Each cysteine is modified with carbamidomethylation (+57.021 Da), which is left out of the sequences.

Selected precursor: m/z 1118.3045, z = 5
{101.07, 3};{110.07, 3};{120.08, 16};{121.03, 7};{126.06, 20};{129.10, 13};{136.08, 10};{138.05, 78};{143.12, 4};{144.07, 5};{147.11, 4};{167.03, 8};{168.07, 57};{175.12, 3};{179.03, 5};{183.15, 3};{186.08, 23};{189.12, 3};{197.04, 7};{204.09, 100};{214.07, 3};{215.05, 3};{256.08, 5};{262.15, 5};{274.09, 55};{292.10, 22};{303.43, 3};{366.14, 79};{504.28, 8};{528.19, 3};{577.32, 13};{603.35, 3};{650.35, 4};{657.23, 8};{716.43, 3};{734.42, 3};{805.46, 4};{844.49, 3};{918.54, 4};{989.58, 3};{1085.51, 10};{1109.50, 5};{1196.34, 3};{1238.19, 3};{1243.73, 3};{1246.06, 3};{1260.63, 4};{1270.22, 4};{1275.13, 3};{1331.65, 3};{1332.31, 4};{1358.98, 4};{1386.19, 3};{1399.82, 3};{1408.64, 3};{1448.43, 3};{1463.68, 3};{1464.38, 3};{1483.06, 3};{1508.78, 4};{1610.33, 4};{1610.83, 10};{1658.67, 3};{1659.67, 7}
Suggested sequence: no peptide assigned

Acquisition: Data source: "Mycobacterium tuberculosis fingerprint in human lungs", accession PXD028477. Organisms in this study: Homo sapiens and Mycobacterium tuberculosis H37Rv. Sample details: material: exhaled breath condensate; extract: total protein, trypsin digest. enzyme=trypsin. Spectra were acquired on Q Exactive HF-X.